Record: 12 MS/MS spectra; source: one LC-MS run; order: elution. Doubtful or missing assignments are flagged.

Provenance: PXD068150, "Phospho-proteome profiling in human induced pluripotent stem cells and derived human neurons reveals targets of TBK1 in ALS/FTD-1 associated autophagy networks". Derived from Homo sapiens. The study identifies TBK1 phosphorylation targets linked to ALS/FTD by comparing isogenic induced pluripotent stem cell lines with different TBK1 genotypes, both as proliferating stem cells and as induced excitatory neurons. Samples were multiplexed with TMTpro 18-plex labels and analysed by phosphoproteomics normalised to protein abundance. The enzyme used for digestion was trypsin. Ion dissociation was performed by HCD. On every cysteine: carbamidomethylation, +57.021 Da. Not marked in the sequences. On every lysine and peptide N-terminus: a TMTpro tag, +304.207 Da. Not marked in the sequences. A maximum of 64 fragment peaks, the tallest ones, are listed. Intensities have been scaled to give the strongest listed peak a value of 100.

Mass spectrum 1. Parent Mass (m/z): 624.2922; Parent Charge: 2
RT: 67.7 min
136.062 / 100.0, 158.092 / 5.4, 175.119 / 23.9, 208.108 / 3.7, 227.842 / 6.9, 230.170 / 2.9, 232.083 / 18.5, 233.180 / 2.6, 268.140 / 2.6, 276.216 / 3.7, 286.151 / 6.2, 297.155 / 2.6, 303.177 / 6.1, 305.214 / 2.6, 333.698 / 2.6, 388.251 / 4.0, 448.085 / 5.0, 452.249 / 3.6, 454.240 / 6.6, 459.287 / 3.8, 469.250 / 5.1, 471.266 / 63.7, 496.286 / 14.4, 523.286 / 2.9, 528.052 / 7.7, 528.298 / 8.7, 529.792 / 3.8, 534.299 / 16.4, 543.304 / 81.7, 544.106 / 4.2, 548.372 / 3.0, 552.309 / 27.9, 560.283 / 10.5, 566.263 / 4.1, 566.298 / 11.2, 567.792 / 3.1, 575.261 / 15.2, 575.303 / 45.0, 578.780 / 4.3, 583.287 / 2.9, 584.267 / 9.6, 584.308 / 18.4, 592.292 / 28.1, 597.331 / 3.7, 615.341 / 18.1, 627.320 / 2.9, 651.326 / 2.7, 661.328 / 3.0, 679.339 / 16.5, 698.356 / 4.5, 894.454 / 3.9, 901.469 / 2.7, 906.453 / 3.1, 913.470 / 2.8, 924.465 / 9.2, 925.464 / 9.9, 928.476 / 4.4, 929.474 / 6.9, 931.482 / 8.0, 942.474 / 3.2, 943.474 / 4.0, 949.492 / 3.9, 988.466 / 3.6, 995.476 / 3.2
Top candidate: M[Oxidation]ASS[Phospho]PAQR (confidence 90%); or M[Oxidation]AS[Phospho]SPAQR (confidence 5%)
Same sequence; the site is what is uncertain.
Modified residues: oxidation on M1 and phosphorylation on S4
Molecular formula: C41[13C]7H84N13[15N]2O19PS
Calculated mass: 1246.5702 Da
Matched peaks (top candidate): y1 (175.119) | y2 (303.177) | y4 (471.266) | b1 (452.249) | b2 (523.286) | y1-NH3 (158.092) | y2-NH3 (286.151) | y4-NH3 (454.240) | y6-H3PO4 (627.320) | y7-H3PO4 (698.356) | b2-CH4SO (459.287) | b4-H3PO4 (679.339) | p-H3PO4^2 (575.303) | p-CH4SO^2 (592.292) | int(PAQ) (297.155) | whole tag (305.214)

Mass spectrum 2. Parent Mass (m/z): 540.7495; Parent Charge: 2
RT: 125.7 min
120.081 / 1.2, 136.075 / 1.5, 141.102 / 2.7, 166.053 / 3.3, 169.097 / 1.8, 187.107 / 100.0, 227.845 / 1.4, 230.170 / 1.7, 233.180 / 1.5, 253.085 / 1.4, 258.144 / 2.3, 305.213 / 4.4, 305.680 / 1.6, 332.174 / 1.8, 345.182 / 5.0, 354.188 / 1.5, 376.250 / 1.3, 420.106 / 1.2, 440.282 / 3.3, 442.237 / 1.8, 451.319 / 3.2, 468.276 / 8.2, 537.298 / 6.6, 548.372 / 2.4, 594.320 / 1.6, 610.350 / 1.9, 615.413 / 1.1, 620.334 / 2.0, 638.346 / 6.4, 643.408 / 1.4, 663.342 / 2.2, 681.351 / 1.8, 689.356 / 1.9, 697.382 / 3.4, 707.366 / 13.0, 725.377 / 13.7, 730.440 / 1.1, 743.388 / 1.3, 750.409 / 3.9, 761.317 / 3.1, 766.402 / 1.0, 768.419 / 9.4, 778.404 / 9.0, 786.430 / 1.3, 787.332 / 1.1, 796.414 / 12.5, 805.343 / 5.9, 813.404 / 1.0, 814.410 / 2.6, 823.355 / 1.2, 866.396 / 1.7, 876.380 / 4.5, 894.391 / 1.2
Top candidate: YS[Phospho]TSAPA (confidence 90%); or YST[Phospho]SAPA (confidence 10%)
Same sequence; the site is what is uncertain.
Modified residues: phosphorylation on S2
Molecular formula: C38[13C]7H71N8[15N]2O18P
Calculated mass: 1079.4861 Da
Matched peaks (top candidate): y2 (187.107) | y3 (258.144) | b1 (468.276) | b4 (823.355) | b5 (894.391) | y2-H2O (169.097) | b2-H3PO4 (537.298) | b3-H3PO4 (638.346) | b4-H3PO4 (725.377) | b4-H2O (805.343) | b5-H3PO4 (796.414) | b5-H2O (876.380) | a1 (440.282) | a5 (866.396) | immonium Y (136.075) | whole tag (305.213)

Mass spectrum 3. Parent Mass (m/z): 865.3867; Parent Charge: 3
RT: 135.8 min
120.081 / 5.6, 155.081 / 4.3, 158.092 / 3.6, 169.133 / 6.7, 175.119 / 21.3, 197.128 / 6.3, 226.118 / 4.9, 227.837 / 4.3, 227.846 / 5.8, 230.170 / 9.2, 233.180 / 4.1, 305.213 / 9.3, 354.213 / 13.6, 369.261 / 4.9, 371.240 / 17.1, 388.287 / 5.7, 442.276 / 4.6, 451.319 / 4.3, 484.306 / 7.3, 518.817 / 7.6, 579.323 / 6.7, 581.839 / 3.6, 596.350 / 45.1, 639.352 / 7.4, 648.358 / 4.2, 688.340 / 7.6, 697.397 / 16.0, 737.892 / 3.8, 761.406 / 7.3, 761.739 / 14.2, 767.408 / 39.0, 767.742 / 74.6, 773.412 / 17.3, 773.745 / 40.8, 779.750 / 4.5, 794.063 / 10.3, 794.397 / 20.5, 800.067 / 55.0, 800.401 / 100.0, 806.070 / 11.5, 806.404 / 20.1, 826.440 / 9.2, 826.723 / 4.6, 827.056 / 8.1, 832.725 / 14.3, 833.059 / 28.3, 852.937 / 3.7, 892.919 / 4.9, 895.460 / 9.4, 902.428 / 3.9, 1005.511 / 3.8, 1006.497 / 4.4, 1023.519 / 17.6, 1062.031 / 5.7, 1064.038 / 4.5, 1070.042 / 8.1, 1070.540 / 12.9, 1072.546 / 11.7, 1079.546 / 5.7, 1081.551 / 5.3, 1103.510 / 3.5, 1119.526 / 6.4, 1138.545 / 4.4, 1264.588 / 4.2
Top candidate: KTES[Phospho]GS[Phospho]DQS[Phospho]ETPGAPVR (confidence 95%)
Modified residues: phosphorylation on S4, phosphorylation on S6 and phosphorylation on S9
Molecular formula: C86[13C]14H169N24[15N]4O45P3
Calculated mass: 2593.1361 Da
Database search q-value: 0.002
Matched peaks: y1 (175.119) | y3 (371.240) | y4 (442.276) | y6 (596.350) | y7 (697.397) | y8 (826.440) | b1^2 (369.261) | b3^2 (484.306) | y1-NH3 (158.092) | y3-NH3 (354.213) | y6-NH3 (579.323) | y9-H3PO4 (895.460) | y10-H3PO4 (1023.519) | y11-H3PO4 (1138.545) | b4-H3PO4^2 (518.817) | b7-H3PO4^2 (688.340) | p-H3PO4^3 (832.725) | int(PGA) (226.118) | whole tag (305.213) | p-H3PO4^3 isotope (833.059)

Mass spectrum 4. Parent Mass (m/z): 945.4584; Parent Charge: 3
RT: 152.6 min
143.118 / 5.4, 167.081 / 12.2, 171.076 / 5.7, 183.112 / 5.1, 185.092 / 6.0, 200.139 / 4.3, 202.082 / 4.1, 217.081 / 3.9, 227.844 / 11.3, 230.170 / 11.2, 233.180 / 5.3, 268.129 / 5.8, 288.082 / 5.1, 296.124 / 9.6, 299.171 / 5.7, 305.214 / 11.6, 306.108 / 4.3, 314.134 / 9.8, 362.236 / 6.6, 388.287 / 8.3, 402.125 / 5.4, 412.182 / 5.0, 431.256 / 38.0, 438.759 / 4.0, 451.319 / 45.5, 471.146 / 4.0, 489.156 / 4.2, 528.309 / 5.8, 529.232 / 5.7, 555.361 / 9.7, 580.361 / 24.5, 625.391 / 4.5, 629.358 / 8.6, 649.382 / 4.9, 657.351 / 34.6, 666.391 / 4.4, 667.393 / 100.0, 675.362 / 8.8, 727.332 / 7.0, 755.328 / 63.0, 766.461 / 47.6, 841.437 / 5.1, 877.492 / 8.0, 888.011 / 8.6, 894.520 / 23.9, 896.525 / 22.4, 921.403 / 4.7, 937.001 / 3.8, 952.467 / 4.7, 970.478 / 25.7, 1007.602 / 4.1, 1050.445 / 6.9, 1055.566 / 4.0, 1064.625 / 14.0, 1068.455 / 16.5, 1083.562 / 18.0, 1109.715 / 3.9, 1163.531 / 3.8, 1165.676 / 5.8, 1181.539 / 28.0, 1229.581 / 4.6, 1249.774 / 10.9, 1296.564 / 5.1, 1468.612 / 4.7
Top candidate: GS[Phospho]PEPSEIN[Deamidated]GDNSTGLQVSEK (confidence 90%)
Modified residues: phosphorylation on S2 and deamidation on N9
Molecular formula: C103[13C]14H191N26[15N]4O48P
Calculated mass: 2833.3516 Da
Matched peaks: y1 (451.319) | y2 (580.361) | y3 (667.393) | y4 (766.461) | y5 (894.520) | y6 (1007.602) | y7 (1064.625) | y8 (1165.676) | b1 (362.236) | b2 (529.232) | b4 (755.328) | b7 (1068.455) | b8 (1181.539) | b9 (1296.564) | b11 (1468.612) | y3-H2O (649.382) | y5-NH3 (877.492) | y5-H2O^2 (438.759) | y10-NH3^2 (675.362) | b2-H3PO4 (431.256) | b3-H3PO4 (528.309) | b4-H3PO4 (657.351) | b6-H3PO4 (841.437) | b6-H2O (921.403) | b7-H3PO4 (970.478) | b7-H2O (1050.445) | b8-H3PO4 (1083.562) | b8-H2O (1163.531) | a4 (727.332) | int(PS-H2O) (167.081) | int(PS) (185.092) | int(NS) (202.082) | int(SE) (217.081) | int(N[Deamidated]GD) (288.082) | int(EPS-H2O) (296.124) | int(GLQ) (299.171) | int(EPS) (314.134) | int(N[Deamidated]GDN) (402.125) | whole tag (305.214)

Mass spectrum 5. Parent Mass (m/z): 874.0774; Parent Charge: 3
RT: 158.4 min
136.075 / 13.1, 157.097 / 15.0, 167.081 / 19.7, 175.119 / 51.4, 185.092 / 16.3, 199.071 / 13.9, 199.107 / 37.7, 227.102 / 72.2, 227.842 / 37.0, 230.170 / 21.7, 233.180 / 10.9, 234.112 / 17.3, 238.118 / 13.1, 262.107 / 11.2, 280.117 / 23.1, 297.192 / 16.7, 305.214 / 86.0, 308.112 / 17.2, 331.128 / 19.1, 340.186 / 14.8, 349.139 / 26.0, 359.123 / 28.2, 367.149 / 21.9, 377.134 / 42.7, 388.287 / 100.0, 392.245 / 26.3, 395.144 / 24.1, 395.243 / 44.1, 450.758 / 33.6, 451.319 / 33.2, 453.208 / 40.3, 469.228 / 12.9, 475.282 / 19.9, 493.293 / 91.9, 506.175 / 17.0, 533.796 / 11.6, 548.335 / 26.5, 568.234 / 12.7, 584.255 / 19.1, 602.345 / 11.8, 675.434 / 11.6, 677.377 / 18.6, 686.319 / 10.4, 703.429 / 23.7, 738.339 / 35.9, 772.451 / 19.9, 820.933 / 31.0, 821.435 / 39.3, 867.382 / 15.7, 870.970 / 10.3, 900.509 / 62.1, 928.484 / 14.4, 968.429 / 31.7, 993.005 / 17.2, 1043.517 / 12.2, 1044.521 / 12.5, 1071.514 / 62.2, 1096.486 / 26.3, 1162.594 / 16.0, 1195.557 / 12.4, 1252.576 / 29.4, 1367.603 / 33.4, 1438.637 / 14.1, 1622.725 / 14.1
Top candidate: STPLS[Phospho]QPSAN[Deamidated]GVQTEGLDYDR (confidence 90%)
Modified residues: phosphorylation on S5 and deamidation on N10
Molecular formula: C101[13C]7H172N27[15N]2O44P
Calculated mass: 2619.2026 Da
Matched peaks: y1 (175.119) | y3 (453.208) | y4 (568.234) | y6 (738.339) | y7 (867.382) | y8 (968.429) | y9 (1096.486) | y10 (1195.557) | y11 (1252.576) | y12 (1367.603) | y13 (1438.637) | y15 (1622.725) | b1 (392.245) | b2 (493.293) | b4 (703.429) | b2-H2O (475.282) | b5-H3PO4 (772.451) | b6-H3PO4 (900.509) | a4 (675.434) | immonium Y (136.075) | whole tag (305.214)

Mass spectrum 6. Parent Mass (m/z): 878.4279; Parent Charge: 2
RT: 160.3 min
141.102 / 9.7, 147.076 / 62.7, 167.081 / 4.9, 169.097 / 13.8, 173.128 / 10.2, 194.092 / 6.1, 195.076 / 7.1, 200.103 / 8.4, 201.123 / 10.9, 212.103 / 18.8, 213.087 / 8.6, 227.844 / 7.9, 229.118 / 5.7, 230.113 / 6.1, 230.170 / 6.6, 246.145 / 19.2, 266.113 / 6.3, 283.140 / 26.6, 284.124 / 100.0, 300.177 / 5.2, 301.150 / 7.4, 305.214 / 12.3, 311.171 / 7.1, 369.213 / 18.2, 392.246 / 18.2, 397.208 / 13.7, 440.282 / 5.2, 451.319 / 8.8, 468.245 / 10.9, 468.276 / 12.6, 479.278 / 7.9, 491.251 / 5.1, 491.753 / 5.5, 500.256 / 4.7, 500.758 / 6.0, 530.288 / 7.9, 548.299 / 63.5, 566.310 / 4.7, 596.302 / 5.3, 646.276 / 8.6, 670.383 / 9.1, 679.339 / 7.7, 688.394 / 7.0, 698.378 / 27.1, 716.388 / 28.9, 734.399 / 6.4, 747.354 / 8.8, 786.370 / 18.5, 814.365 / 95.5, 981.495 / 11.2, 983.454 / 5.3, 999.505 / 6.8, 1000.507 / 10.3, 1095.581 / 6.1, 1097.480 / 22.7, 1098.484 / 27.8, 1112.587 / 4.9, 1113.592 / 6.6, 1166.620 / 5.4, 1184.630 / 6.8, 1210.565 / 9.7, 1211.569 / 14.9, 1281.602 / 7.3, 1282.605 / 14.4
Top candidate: SSS[Phospho]PAPADIAQTVQ (confidence 98%)
Modified residues: phosphorylation on S3
Molecular formula: C65[13C]7H120N17[15N]2O29P
Calculated mass: 1754.8413 Da
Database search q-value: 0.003
Matched peaks: y1 (147.076) | y2 (246.145) | b1 (392.246) | b2 (479.278) | b3 (646.276) | b5 (814.365) | b8 (1097.480) | b9 (1210.565) | b10 (1281.602) | y2-NH3 (229.118) | b3-H3PO4 (548.299) | b5-H3PO4 (716.388) | b8-H3PO4 (999.505) | b9-H3PO4 (1112.587) | a5 (786.370) | int(AQT-H2O) (283.140) | int(PAD) (284.124) | int(AQT) (301.150) | int(PADI) (397.208) | int(PADIA) (468.245) | int(PADIAQ) (596.302) | whole tag (305.214) | b8 isotope (1098.484) | b9-H3PO4 isotope (1113.592)

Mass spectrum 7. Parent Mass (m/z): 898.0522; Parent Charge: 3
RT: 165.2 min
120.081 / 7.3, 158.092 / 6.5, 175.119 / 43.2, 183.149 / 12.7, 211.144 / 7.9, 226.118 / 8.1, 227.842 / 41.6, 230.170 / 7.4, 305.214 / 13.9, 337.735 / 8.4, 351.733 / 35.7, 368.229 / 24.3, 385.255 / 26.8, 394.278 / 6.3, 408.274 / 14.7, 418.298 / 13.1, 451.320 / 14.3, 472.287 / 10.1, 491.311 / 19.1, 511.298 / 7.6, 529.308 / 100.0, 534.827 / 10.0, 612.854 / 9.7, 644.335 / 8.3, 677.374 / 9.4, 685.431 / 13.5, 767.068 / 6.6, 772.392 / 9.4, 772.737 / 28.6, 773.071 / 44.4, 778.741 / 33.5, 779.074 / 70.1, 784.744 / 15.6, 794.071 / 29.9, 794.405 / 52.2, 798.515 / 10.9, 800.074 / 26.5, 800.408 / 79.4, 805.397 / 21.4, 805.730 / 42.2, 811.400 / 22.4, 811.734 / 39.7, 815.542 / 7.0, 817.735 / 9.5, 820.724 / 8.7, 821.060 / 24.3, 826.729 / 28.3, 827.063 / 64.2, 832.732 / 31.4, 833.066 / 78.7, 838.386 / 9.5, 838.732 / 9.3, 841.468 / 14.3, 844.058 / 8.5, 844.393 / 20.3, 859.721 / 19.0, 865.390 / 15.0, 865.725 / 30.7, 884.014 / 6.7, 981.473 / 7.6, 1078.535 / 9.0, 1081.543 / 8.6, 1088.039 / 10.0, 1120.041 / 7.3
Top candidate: LQRLPS[Phospho]SSS[Phospho]EM[Oxidation]GS[Phospho]QDGSPLR (confidence 45%); or LQRLPS[Phospho]SS[Phospho]SEM[Oxidation]GS[Phospho]QDGSPLR (confidence 25%); or LQRLPS[Phospho]SS[Phospho]S[Phospho]EM[Oxidation]GSQDGSPLR (confidence 10%); or LQRLPS[Phospho]S[Phospho]SSEM[Oxidation]GS[Phospho]QDGSPLR (confidence 5%)
Same sequence; the site is what is uncertain.
Matched peaks (top candidate): y1 (175.119) | y3 (385.255) | y4 (472.287) | y5 (529.308) | y6 (644.335) | y7 (772.392) | b1 (418.298) | b3^2 (351.733) | b4 (815.542) | b4^2 (408.274) | y1-NH3 (158.092) | y3-NH3 (368.229) | y5-H2O (511.298) | b3-NH3 (685.431) | b4-NH3 (798.515) | b6-H3PO4^2 (491.311) | b7-H3PO4^2 (534.827) | p-H3PO4^3 (865.390) | whole tag (305.214) | p-H3PO4^3 isotope (865.725)

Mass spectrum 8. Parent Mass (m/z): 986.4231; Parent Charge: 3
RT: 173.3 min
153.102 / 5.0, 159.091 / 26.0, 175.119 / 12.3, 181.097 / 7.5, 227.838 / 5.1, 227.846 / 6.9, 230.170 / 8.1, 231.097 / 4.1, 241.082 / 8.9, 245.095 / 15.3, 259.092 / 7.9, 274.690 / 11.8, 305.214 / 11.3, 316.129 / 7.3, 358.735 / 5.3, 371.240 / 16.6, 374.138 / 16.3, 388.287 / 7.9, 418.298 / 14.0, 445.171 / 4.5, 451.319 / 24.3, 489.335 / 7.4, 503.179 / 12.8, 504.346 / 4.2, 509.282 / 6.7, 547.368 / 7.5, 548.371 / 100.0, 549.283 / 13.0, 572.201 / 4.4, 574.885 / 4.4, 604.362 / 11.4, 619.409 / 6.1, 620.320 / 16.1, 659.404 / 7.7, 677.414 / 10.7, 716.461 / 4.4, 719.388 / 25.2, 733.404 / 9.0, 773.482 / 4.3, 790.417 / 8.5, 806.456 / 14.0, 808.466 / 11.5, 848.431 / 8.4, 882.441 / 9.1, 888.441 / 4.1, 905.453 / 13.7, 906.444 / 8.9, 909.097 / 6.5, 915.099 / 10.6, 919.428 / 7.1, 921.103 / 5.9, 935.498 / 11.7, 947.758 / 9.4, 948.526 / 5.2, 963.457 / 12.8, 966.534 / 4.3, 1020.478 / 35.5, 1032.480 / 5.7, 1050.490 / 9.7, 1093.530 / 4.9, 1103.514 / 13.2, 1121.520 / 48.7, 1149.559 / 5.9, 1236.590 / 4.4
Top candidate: EDALDDSVSSSS[Phospho]VHAS[Phospho]PLASS[Phospho]PVR (confidence 15%); or EDALDDSVSSS[Phospho]S[Phospho]VHASPLASS[Phospho]PVR (confidence 15%); or EDALDDSVSS[Phospho]SS[Phospho]VHASPLASS[Phospho]PVR (confidence 10%); or EDALDDSVSSS[Phospho]SVHAS[Phospho]PLASS[Phospho]PVR (confidence 5%)
Same sequence; the site is what is uncertain.
Matched peaks (top candidate): y1 (175.119) | y3 (371.240) | y8 (906.444) | b2 (549.283) | b3 (620.320) | b4 (733.404) | b5 (848.431) | b6 (963.457) | b7 (1050.490) | b8 (1149.559) | b9 (1236.590) | y8-H3PO4 (808.466) | y8-H2O (888.441) | b7-H2O (1032.480) | whole tag (305.214)

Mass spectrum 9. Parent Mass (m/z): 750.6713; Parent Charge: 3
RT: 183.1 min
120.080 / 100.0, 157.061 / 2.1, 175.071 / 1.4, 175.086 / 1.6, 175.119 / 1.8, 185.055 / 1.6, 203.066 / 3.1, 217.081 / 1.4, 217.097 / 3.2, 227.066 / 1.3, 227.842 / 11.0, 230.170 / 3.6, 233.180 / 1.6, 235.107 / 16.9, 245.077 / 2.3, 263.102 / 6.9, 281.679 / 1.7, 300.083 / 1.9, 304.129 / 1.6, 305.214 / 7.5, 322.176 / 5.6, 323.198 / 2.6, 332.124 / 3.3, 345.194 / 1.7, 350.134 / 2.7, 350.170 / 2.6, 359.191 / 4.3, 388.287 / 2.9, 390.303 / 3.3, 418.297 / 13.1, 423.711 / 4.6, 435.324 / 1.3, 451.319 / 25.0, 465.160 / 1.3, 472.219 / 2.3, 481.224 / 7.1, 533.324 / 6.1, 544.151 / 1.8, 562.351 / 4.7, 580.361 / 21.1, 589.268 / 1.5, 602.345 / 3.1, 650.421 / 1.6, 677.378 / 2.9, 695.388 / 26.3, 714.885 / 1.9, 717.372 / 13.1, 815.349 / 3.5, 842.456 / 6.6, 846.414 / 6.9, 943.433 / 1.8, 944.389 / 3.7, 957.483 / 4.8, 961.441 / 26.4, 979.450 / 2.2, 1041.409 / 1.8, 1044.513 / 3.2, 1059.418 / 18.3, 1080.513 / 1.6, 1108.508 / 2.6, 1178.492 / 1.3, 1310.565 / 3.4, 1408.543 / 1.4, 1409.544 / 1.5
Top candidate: LDS[Phospho]DEDFSDFDEK (confidence 99%)
Modified residues: phosphorylation on S3
Molecular formula: C82[13C]14H143N16[15N]4O39P
Calculated mass: 2248.9910 Da
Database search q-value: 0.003
Matched peaks: y1 (451.319) | y2 (580.361) | y3 (695.388) | y4 (842.456) | y5 (957.483) | y6 (1044.513) | b1 (418.297) | b2 (533.324) | b4 (815.349) | b5 (944.389) | b6 (1059.418) | b9 (1408.543) | y2-H2O (562.351) | y2-H2O^2 (281.679) | y3-H2O (677.378) | b3-H3PO4 (602.345) | b4-H3PO4 (717.372) | b5-H3PO4 (846.414) | b6-H3PO4 (961.441) | b6-H2O (1041.409) | b7-H3PO4 (1108.508) | b9-H3PO4 (1310.565) | a1 (390.303) | int(SD-CO) (175.071) | int(SD-H2O) (185.055) | int(SD) (203.066) | int(DE-CO) (217.081) | int(FS-H2O) (217.097) | int(DE-H2O) (227.066) | int(FS) (235.107) | int(DE) (245.077) | int(DF) (263.102) | int(DFS-H2O) (332.124) | int(DFS) (350.134) | int(DFSD) (465.160) | immonium F (120.080) | whole tag (305.214) | b9 isotope (1409.544)

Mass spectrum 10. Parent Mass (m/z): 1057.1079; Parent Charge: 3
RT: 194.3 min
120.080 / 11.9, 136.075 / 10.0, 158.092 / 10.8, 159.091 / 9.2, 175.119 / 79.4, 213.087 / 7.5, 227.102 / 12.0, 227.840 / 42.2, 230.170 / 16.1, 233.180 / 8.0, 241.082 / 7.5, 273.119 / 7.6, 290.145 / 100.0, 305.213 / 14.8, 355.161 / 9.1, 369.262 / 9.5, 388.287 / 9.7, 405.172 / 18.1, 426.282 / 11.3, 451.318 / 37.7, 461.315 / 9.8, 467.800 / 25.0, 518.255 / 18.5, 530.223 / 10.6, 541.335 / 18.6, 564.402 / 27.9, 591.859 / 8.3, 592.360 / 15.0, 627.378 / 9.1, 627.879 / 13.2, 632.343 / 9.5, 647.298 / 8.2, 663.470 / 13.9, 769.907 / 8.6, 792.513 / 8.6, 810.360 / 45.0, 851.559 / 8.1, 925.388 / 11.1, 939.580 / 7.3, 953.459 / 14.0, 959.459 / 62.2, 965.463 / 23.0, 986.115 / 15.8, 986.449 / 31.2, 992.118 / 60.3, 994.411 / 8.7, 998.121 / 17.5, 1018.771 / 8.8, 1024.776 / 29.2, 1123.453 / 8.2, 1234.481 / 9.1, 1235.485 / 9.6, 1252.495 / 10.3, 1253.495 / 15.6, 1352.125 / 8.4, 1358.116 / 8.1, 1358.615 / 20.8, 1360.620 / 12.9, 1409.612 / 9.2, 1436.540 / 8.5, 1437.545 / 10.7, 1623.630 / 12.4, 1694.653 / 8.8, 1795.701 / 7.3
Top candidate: KNT[Phospho]FTAWS[Phospho]DEES[Phospho]DYEIDDR (confidence 98%)
Modified residues: phosphorylation on T3, phosphorylation on S8 and phosphorylation on S12
Molecular formula: C115[13C]14H194N27[15N]4O55P3
Calculated mass: 3168.2900 Da
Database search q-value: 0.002
Matched peaks: y1 (175.119) | y2 (290.145) | y3 (405.172) | y4 (518.255) | y5 (647.298) | y6 (810.360) | y7 (925.388) | b1^2 (369.262) | b2 (851.559) | b2^2 (426.282) | y1-NH3 (158.092) | y2-NH3 (273.119) | y8-H3PO4 (994.411) | y9-H3PO4 (1123.453) | y10-H3PO4 (1252.495) | b3-H3PO4^2 (467.800) | b4-H3PO4^2 (541.335) | b5-H3PO4^2 (591.859) | b6-H3PO4^2 (627.378) | b14-NH3^2 (1253.495) | immonium F (120.080) | immonium Y (136.075) | immonium W (159.091) | whole tag (305.213) | b6-H3PO4^2 isotope (627.879)

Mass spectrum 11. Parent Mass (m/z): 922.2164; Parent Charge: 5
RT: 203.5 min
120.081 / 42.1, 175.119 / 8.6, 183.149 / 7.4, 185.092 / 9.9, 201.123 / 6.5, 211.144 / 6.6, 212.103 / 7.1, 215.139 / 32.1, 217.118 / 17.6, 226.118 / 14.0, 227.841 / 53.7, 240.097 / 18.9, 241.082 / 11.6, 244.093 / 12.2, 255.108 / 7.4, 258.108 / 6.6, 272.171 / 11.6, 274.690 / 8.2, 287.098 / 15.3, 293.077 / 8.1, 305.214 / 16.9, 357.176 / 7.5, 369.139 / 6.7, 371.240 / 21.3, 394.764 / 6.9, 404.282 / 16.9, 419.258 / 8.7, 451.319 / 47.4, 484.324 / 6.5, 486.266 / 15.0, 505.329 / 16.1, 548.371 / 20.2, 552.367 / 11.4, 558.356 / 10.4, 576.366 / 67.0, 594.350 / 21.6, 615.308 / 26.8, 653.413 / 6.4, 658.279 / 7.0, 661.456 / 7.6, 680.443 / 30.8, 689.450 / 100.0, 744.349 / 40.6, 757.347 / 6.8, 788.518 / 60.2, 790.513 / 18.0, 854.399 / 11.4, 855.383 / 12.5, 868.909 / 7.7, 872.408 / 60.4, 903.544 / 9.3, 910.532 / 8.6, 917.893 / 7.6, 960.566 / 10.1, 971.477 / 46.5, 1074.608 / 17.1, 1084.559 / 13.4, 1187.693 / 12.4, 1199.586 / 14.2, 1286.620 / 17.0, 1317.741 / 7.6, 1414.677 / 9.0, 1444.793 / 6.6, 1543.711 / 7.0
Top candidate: VTALVN[Deamidated]GNIEQM[Oxidation]GNGFQDLQDDS[Phospho]SEEQSDIVQEEDRPV (confidence 90%)
Modified residues: deamidation on N6, oxidation on M12 and phosphorylation on S23
Molecular formula: C181[13C]7H298N49[15N]2O79PS
Calculated mass: 4606.0503 Da
Matched peaks: y2 (215.139) | y3 (371.240) | y4 (486.266) | y5 (615.308) | y6 (744.349) | y7 (872.408) | y8 (971.477) | y9 (1084.559) | y10 (1199.586) | y11 (1286.620) | y12 (1414.677) | y13 (1543.711) | b1 (404.282) | b2 (505.329) | b3 (576.366) | b4 (689.450) | b5 (788.518) | b6 (903.544) | b7 (960.566) | b8 (1074.608) | b9 (1187.693) | b11 (1444.793) | y7-H2O (854.399) | y7-NH3 (855.383) | b3-H2O (558.356) | a3 (548.371) | a4 (661.456) | int(EQ-H2O) (240.097) | int(QD) (244.093) | int(EQ) (258.108) | int(N[Deamidated]GN) (287.098) | int(NIE) (357.176) | immonium F (120.081) | whole tag (305.214)

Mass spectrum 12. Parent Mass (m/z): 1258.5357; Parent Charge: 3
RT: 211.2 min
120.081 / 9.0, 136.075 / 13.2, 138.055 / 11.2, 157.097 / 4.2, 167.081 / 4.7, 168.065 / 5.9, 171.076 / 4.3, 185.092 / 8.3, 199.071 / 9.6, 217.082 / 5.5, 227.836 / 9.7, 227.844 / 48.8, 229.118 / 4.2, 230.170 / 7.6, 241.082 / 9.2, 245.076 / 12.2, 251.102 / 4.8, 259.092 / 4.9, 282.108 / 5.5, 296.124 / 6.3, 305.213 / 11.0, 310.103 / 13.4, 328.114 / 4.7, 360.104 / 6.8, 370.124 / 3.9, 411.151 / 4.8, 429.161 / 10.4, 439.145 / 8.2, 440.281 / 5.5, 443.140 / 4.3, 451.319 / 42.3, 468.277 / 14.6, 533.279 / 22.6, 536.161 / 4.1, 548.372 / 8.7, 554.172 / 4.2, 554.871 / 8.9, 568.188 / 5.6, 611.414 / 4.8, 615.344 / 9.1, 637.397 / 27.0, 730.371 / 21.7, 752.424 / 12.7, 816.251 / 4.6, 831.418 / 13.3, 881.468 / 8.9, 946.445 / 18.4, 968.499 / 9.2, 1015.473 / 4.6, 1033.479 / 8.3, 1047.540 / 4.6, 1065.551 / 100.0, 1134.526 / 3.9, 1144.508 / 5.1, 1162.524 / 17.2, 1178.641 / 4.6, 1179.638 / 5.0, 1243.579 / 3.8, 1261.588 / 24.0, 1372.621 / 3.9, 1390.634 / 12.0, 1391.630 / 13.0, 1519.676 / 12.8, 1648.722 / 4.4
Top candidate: YFDTN[Deamidated]S[Phospho]EVEEESEEDEDYIPSEDWK (confidence 90%)
Modified residues: deamidation on N5 and phosphorylation on S6
Molecular formula: C149[13C]14H232N29[15N]4O67P
Calculated mass: 3772.5850 Da
Matched peaks: y1 (451.319) | y2 (637.397) | y3 (752.424) | y4 (881.468) | y5 (968.499) | y6 (1065.551) | y6^2 (533.279) | y7 (1178.641) | b1 (468.277) | b2 (615.344) | b3 (730.371) | b4 (831.418) | b5 (946.445) | y6-H2O (1047.540) | b6-H3PO4 (1015.473) | b7-H3PO4 (1144.508) | b8-H3PO4 (1243.579) | b9-H3PO4 (1372.621) | a1 (440.281) | int(PS-CO) (157.097) | int(PS-H2O) (167.081) | int(PS) (185.092) | int(DT-H2O) (199.071) | int(DT) (217.082) | int(EV) (229.118) | int(EE-H2O) (241.082) | int(ED) (245.076) | int(EE) (259.092) | int(DED) (360.104) | int(PSED) (429.161) | immonium F (120.081) | immonium Y (136.075) | whole tag (305.213) | y7 isotope (1179.638)